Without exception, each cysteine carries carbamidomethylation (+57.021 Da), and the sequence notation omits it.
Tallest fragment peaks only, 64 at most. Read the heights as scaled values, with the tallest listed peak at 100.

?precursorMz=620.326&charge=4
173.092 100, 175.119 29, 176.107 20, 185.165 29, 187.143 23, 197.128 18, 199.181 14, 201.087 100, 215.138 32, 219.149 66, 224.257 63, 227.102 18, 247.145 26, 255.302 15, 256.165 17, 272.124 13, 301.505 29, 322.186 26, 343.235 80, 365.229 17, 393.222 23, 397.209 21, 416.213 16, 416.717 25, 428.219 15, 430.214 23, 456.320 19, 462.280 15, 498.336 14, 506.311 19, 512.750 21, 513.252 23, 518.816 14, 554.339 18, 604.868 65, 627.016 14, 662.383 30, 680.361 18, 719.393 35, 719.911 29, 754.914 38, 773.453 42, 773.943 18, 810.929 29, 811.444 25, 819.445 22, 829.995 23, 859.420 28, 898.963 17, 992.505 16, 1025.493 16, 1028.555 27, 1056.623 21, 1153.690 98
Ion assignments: 175.12 [y1] | 219.15 [a2] | 247.15 [b2] | 462.28 [y8++] | 518.82 [y9++] | 554.34 [y10++] | 604.87 [y11++] | 662.38 [y12++] | 680.36 [y6-NH3] | 719.39 [y13++] | 754.91 [y14++] | 810.93 [y15-NH3++] | 819.45 [y15++] | 992.51 [y19++]
Potential peptides:
1) VFFTTSGTEANDTALLLATGHRR - 99%
Modified residues: none | Molecular formula: C108H172N32O35 | Calculated mass: 2477.2663 Da | Matched intensity: 26% | Cleavages seen: 11 of 22 | Protein's organism: Streptomyces peucetius | Precursor neutral mass: 2477.275 Da | Order taken from the database: V1-F2, F3-T4, T5-T8, L16-R22

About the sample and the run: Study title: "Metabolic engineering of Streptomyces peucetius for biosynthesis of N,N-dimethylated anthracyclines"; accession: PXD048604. The sample was taken from Streptomyces peucetius subsp. caesius. Digestion protease: trypsin. Fragment spectra were generated by HCD and measured on Q Exactive HF.